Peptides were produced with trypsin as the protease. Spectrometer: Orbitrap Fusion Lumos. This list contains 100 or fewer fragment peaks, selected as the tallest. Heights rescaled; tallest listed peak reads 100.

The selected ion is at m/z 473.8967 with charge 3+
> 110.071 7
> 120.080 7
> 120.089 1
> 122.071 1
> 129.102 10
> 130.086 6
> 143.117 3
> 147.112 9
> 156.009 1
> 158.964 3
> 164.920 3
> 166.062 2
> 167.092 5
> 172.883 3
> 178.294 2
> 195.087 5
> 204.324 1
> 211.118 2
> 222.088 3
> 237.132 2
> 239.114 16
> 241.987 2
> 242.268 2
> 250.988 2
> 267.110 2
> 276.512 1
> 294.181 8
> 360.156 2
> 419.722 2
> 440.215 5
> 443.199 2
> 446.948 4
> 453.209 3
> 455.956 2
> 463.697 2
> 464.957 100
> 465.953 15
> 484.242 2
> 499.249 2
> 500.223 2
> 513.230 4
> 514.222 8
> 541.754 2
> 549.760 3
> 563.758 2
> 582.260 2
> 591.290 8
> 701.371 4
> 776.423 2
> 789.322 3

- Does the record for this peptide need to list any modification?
  The answer is no.

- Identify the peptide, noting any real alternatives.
  THVDEHGHNVFK
Estimated probability: 99%

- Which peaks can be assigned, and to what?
  110.071 (immonium H), 120.080 (immonium F), 129.102 (y1-18), 130.086 (y1-17), 147.112 (y1), 211.118 (a2), 239.114 (b2), 294.181 (y2), 360.156 (b6^2+), 419.722 (y7^2+), 440.215 (y11^3+), 453.209 (b4), 484.242 (y8^2+), 514.222 (b9^2+), 541.754 (y9^2+), 563.758 (b10^2+), 582.260 (b5), 591.290 (y10^2+), 701.371 (y6)